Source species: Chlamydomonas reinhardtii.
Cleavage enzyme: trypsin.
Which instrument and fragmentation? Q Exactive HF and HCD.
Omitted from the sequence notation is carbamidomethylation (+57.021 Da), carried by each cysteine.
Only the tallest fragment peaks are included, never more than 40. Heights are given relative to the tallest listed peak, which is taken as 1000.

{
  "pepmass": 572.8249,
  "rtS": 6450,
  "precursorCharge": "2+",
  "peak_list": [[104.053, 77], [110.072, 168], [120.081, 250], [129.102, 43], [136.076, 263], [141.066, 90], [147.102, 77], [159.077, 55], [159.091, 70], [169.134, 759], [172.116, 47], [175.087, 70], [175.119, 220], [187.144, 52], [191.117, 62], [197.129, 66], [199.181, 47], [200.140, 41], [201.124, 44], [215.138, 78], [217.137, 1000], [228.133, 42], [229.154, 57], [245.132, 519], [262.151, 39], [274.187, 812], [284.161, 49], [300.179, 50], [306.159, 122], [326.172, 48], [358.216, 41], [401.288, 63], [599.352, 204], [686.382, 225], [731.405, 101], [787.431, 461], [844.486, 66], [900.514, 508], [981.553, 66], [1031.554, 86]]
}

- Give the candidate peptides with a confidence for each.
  {"IMLTSPLDVR": 0.99}

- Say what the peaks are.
  Imm-M	104.053
y1	175.119
int LT-CO	187.144
int LT-H2O	197.129
int LT	215.138
a2	217.137
b2	245.132
y2	274.187
y5++	300.179
int PLD	326.172
b3	358.216
y5	599.352
y6	686.382
y7	787.431
y8	900.514
y9	1031.554
Likely also present: ADYECVHLSAGDLLR/3 at m/z 573.61, with y3 401.288, y7 731.405, y8 844.486, y9 981.553